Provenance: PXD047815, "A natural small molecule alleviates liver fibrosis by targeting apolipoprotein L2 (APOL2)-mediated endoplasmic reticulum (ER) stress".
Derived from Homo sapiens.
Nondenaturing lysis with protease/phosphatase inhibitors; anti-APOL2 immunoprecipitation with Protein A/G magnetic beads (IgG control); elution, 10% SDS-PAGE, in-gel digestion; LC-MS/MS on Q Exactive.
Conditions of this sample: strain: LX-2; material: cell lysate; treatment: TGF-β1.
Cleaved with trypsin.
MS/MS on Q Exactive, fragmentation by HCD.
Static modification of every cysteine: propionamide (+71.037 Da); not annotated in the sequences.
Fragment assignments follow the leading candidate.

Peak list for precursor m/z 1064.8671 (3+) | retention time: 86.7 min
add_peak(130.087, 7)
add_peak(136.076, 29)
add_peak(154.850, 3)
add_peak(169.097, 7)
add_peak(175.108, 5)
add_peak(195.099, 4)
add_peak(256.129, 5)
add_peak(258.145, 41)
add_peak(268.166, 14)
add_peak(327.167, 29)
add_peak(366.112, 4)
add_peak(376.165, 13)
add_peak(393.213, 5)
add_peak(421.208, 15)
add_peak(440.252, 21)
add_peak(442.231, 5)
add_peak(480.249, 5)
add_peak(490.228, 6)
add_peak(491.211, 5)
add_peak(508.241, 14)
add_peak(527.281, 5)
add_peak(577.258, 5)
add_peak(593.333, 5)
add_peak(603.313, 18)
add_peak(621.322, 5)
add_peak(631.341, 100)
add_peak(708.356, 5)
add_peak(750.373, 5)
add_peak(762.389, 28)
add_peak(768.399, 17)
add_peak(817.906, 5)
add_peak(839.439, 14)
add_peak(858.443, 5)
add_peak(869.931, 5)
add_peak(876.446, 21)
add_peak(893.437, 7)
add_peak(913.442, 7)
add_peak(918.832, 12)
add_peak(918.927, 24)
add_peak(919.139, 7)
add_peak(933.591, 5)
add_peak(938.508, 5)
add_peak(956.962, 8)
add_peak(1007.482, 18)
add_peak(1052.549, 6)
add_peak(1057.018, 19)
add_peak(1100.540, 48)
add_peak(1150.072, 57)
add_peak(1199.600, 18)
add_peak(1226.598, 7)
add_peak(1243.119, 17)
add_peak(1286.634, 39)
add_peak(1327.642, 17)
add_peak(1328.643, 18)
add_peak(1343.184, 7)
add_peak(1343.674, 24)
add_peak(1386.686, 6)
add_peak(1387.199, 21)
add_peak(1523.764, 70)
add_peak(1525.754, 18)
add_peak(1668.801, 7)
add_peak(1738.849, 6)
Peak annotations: y6 = 631.34 | y7 +H = 768.40 | y8 +A = 839.44 | y9 +V = 938.51 | y10 +N = 1052.55 | y11 +C = 1226.60 | y12 +T = 1327.64 | y14 +PV = 1523.76 | y14(2+) = 762.39 | y16 +SQ = 1738.85 | y16(2+) = 869.93 | y17(2+) +S = 913.44 | y18(2+) +S = 956.96 | y19(2+) +T = 1007.48 | y20(2+) +V = 1057.02 | y21(2+) +S = 1100.54 | y22(2+) +V = 1150.07 | y23(2+) +V = 1199.60 | y24(2+) +S = 1243.12 | y25(2+) +S = 1286.63 | y26(2+) +L = 1343.18 | y27(2+) +S = 1386.69 | b3 +SGL = 258.15 | b4 +Y = 421.21 | b5 +S = 508.24 | b6 +L = 621.32 | b7 +S = 708.36 | y1-NH3 = 130.09 | y15-NH3(2+) = 817.91 | b5-H2O = 490.23 | b6-H2O = 603.31 | b9-H2O = 876.45 | a4 = 393.21 | a5 = 480.25 | a6 = 593.33 | PA internal = 169.10 | Y immonium = 136.08 | y12 isotope = 1328.64
What it could be:
1. SGLYSLSSVVSVTSSSQPVTCNVAHPATNTK - 0.99
Formula: C135H222N38O49S | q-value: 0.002 | Neutral mass: 3191.579 Da | Specificity: one end was not made by the enzyme